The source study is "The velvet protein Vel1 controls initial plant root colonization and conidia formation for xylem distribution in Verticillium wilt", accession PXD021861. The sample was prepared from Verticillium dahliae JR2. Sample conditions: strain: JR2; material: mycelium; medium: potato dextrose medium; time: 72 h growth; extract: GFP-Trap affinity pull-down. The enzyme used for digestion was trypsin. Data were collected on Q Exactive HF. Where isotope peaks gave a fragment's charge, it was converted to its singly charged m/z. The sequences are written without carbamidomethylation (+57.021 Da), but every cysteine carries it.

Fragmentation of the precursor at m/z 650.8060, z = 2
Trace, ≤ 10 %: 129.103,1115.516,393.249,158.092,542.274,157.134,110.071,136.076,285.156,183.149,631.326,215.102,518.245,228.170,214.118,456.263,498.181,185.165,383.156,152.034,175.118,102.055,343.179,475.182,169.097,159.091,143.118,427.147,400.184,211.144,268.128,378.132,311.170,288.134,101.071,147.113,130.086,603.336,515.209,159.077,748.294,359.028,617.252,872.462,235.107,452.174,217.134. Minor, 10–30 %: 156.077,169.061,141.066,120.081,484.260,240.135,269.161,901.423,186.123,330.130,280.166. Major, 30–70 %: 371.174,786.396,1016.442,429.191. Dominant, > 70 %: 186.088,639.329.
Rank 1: ANVDDFPLCIH (confident, 99%)
PTMs: only the fixed ones
Elemental formula: C57H85N15O18S
Theoretical neutral mass: 1299.5918 Da
Error: +4.4 ppm
Bonds covered: 9 of 10
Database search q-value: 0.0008
Protein: Uncharacterized protein (BJF96_g7221, A0A2J8BXG0)
Species: Verticillium dahliae
Order not fixed by the main ion series: A1-N2
Fragment annotation: [(110.071, "H immonium"), (120.081, "F immonium"), (156.077, "y1"), (158.092, "a2"), (169.061, "b2-NH3"), (183.149, "int PL-CO"), (186.088, "b2"), (186.123, "int NV-CO"), (211.144, "int PL"), (214.118, "int NV"), (215.102, "int VD"), (268.128, "b3-NH3"), (269.161, "y2"), (285.156, "b3"), (330.130, "int VDD"), (371.174, "int PLC"), (378.132, "int DDF"), (383.156, "b4-NH3"), (400.184, "b4"), (429.191, "y3"), (475.182, "int DDFP"), (484.260, "int PLCI"), (498.181, "b5-NH3"), (515.209, "b5"), (518.245, "int FPLC"), (542.274, "y4"), (639.329, "y5"), (786.396, "y6"), (901.423, "y7"), (1016.442, "y8"), (1115.516, "y9")]